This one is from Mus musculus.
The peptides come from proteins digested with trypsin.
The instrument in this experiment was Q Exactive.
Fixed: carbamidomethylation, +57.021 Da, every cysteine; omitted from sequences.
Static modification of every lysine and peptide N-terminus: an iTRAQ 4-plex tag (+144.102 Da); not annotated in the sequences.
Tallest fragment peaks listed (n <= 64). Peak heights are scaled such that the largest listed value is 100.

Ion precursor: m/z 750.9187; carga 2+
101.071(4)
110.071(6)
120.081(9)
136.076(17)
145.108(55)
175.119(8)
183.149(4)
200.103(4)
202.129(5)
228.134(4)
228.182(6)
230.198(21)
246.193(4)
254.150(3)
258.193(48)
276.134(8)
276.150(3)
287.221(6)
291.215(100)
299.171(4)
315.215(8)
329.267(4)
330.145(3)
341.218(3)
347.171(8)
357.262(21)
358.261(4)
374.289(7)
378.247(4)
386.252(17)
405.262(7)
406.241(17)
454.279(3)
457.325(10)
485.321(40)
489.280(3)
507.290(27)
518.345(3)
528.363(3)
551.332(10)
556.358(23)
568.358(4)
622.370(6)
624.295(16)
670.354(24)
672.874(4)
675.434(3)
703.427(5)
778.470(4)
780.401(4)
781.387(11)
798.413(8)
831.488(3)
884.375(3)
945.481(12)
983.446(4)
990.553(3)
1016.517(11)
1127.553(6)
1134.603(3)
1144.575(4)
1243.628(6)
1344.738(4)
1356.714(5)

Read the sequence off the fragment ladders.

Precursor at m/z 750.9187 and 2+, hence neutral mass 1499.823 Da.

Reading the y ions from the C-terminus, with water plus a proton (19.018) as the start:
y1 291.215: +272.197 = K(+144.10)
y2 406.241: +115.026 = D
y3 507.290: +101.049 = T
y4 670.354: +163.064 = Y
y5 798.413: +128.059 = Q
y6 945.481: +147.068 = F
y7 1016.517: +71.036 = A
y8 1144.575: +128.058 = Q
Difference between MH+ and the last y ion: 356.26 = a gap consistent with L/I + V, after taking off the terminal +144.10

Beginning at a proton (1.007), read the b ions from the N-terminus:
b1 258.193: +257.186 = L/I with the terminal +144.10
b2 357.262: +99.069 = V
b3 485.321: +128.059 = Q
b4 556.358: +71.037 = A
b5 703.427: +147.069 = F
b6 831.488: +128.061 = Q

The matched peptide is LVQAFQYTDK, calculated mass 1499.823 Da. The steps do not tell L from I, so the letters chosen there are not shown by the ladders.

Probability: 99%
Fragment assignments: imm. Q = 101.071, imm. F = 120.081, imm. Y = 136.076, tag ion = 145.108, int QA = 200.103, int VQ = 228.134, a1 = 230.198, b1 = 258.193, int FQ = 276.134, y1 = 291.215, int VQA = 299.171, a2 = 329.267, int QAF = 347.171, b2 = 357.262, y2 = 406.241, a3 = 457.325, b3 = 485.321, y3-H2O = 489.280, y3 = 507.290, a4 = 528.363, b4 = 556.358, y4 = 670.354, a5 = 675.434, b5 = 703.427, y5-H2O = 780.401, y5-NH3 = 781.387, y5 = 798.413, b6 = 831.488, y6 = 945.481, y7 = 1016.517, y8-NH3 = 1127.553, y8 = 1144.575